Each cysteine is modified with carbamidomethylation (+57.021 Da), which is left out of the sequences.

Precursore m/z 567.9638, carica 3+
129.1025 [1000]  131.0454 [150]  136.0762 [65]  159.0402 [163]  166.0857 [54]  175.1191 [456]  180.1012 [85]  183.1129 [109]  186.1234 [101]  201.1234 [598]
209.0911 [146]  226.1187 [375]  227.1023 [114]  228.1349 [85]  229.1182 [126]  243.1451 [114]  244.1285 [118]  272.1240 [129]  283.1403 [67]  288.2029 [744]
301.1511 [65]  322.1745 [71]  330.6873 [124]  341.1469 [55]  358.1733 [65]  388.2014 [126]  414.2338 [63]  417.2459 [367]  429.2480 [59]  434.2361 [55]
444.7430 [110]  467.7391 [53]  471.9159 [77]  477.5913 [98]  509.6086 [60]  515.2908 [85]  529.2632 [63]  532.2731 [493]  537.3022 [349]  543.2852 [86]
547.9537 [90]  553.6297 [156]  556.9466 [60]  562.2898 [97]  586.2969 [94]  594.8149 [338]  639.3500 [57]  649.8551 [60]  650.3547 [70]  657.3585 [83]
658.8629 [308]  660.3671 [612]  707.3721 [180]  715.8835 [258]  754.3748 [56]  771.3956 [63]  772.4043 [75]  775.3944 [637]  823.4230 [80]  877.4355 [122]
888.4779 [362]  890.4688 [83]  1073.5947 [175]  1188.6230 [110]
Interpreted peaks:
y1 +R	175.12
y2 +I	288.20
y3 +E	417.25
y4 +D	532.27
y5 +K	660.37
y5^2+	330.69
y6 +D	775.39
y6^2+	388.20
y7 +L	888.48
y7^2+	444.74
y9 +GK	1073.59
y9^2+	537.30
y10 +D	1188.62
y10^2+	594.81
y11^2+ +K	658.86
y12^2+ +N	715.88
y12^3+	477.59
b1 +(carb)-D	159.04
b2 +L	272.12
y5-NH3^2+	322.17
y10-NH3^2+	586.30
y11-H2O^2+	649.86
y11-NH3^2+	650.35
y12-NH3^2+	707.37
a1	131.05
a2	244.13
a3	358.17
prec-NH3^3+	562.29
internal-GK	186.12
internal-LD-CO	201.12
internal-LN	228.13
internal-LD	229.12
internal-NK	243.15
internal-KDG	301.15
internal-DGKL	414.23
internal-KDGK	429.25
Proposed sequence: (carb)-DLNKDGKLDKDEIR
Match confidence: very high
Modifications: carbamylation on the N-terminus; Formula: C70H120N22O27; Calculated monoisotopic mass: 1700.8693 Da; Matched intensity: 70%; Backbone bonds with an ion: 12 of 13; Protein's organism: Homo sapiens; Order taken from the database: G6-K7

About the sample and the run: Organism: Homo sapiens. Experimental condition: material: lung tissue; clinical group: lung squamous cell carcinoma tumor; method: label-free LC-MS/MS, Q Exactive, basic reversed-phase fractionation; fraction: bRPLC fraction 10. The digesting enzyme was trypsin. The fragmentation method was HCD.